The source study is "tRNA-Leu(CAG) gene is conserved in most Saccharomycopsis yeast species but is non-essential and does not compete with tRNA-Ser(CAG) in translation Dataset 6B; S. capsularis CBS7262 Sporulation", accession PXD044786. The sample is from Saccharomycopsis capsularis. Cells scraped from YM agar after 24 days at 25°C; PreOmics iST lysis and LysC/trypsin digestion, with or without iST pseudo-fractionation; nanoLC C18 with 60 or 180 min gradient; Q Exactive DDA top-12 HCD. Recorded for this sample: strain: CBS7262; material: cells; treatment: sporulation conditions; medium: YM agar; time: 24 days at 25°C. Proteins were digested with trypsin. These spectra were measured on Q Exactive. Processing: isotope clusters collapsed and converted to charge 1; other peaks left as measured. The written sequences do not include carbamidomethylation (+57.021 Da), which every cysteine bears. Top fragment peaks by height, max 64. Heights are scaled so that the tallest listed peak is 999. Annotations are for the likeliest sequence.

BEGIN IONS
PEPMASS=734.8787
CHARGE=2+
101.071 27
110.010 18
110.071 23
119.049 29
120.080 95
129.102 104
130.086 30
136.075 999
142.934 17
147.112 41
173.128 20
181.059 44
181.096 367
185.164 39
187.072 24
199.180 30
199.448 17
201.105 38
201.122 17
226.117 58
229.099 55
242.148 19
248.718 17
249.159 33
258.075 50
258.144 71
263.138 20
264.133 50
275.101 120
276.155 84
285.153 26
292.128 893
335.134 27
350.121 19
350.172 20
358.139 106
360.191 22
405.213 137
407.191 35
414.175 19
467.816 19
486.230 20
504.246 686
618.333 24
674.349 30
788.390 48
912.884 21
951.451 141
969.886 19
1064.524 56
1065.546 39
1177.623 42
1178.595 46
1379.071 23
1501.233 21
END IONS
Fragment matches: {"y1 +K": 147.112, "y2 +E": 276.155, "y3 +M": 407.191, "y4 +P": 504.246, "y6 +GL": 674.349, "y7 +N": 788.390, "y8 +Y": 951.451, "y9 +I": 1064.524, "y10 +I": 1177.623, "b2 +YQ": 292.128, "b3 +I": 405.213, "y1-H2O": 129.102, "y1-NH3": 130.086, "y2-H2O": 258.144, "y4-H2O": 486.230, "b2-NH3": 275.101, "a2": 264.133, "int. PM-CO": 201.105, "int. PM": 229.099, "int. QI": 242.148, "int. NGL": 285.153, "int. YNG": 335.134, "int. PME": 358.139, "Imm-Q": 101.071, "Imm-Y": 136.075}
Candidates:
  YQIIYNGLPMEK, probability 99%
Modified residues: none | Calculated monoisotopic mass: 1467.7432 Da | Neutral mass: 1467.743 Da | Specificity: one end was not made by the enzyme | Order taken from the database: Y1-Q2, G7-L8